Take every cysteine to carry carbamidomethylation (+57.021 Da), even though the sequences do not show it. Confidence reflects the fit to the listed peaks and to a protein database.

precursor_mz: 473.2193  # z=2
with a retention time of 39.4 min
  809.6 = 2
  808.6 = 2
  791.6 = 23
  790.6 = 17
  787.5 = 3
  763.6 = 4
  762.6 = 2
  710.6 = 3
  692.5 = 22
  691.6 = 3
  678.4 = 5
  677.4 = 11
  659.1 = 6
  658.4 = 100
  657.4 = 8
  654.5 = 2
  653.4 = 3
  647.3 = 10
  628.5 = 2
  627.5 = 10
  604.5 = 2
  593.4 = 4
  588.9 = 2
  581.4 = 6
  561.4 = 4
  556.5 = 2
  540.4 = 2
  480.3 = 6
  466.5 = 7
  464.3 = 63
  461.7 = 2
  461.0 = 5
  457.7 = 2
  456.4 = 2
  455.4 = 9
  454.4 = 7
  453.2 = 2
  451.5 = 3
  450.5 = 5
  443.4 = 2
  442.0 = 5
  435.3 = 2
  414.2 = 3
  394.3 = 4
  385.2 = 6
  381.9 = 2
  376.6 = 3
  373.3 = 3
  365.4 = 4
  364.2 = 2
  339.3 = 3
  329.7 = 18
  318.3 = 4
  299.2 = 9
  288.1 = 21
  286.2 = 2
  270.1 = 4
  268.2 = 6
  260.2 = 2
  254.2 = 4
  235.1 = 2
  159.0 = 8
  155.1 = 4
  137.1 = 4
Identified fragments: y2 +NR[Label:13C(6)15N(4)] 299.2, y3 +D 414.2, y5 +PF 658.4, y5++ 329.7, b2 +TG 159.0, b3 +E 288.1, b4 +P 385.2, b6 +FD 647.3, b3-H2O 270.1, a3 260.2, prec-H2O++ 464.3
Interpretation: TGEPFDNR[Label:13C(6)15N(4)] - confident, 99%
Mods: a heavy SILAC label on R8
Elemental formula: C33[13C]6H58N8[15N]4O15
Calculated monoisotopic mass: 944.4227 Da
Precursor error: +1.4 ppm
Explained intensity: 49%
Taxon: Staphylococcus aureus

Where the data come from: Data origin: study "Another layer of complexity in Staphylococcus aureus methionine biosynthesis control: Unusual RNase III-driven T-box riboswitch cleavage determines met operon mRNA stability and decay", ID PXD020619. The sample comes from Staphylococcus aureus subsp. aureus str. Newman. The enzyme used for digestion was trypsin. Tandem mass spectra were obtained by CID. Fragment tolerance: 0.5 m/z.